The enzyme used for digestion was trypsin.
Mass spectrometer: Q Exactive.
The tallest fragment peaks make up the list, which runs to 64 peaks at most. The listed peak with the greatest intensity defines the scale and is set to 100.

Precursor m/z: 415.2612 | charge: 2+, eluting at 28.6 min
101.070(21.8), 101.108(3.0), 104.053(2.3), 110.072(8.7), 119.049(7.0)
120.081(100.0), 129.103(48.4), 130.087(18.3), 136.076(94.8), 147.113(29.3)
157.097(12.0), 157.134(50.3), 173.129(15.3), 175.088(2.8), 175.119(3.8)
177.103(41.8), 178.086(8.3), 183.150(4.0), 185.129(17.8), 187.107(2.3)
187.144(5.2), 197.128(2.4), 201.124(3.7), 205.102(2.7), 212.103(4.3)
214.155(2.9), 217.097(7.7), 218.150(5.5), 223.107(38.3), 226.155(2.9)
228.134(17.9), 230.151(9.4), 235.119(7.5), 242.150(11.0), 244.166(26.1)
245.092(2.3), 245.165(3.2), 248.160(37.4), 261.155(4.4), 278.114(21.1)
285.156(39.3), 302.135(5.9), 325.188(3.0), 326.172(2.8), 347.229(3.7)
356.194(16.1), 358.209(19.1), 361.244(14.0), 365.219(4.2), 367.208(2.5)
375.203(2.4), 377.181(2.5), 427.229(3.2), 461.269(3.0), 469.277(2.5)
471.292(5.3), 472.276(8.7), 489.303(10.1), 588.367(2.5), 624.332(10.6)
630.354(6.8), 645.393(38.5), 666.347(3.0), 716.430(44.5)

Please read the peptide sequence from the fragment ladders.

Converting the precursor at m/z 415.2612 (2+) to neutral mass gives 828.508 Da.

Stepping through the y ions from the C-terminus, beginning from water plus a proton (19.018):
y1 147.113: +128.095 = K
y2 248.160: +101.047 = T
y3 361.244: +113.084 = L/I
y4 489.303: +128.059 = Q
y5 588.367: +99.064 = V
y6 645.393: +57.026 = G
y7 716.430: +71.037 = A
Subtracting the last y ion from MH+: 113.09 = L/I

b ions, from the N-terminus, starting at a proton (1.007):
b2 185.129: +184.122 = a gap that may be A + L/I (this step gives no order)
b3 242.150: +57.021 = G
b5 469.277: +227.127 = a gap that may be A + R, or L/I + N, or Q + V (this step gives no order)
Step from the last b ion to MH+ less water: 342.23 = a gap of unknown composition

Result: LAGVQITK, 828.507 Da (calculated). The steps do not tell L from I, so the letters chosen there are not shown by the ladders.

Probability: 0.99
Peak identities: 101.070 = imm. Q, 101.108 = imm. K, 129.103 = y1-H2O, 130.087 = y1-NH3, 147.113 = y1, 157.134 = a2, 185.129 = b2, 214.155 = a3, 228.134 = int(AGV), 230.151 = y2-H2O, 242.150 = b3, 248.160 = y2, 285.156 = int(GVQ), 356.194 = int(AGVQ), 361.244 = y3, 469.277 = b5, 471.292 = y4-H2O, 472.276 = y4-NH3, 489.303 = y4, 588.367 = y5, 645.393 = y6, 716.430 = y7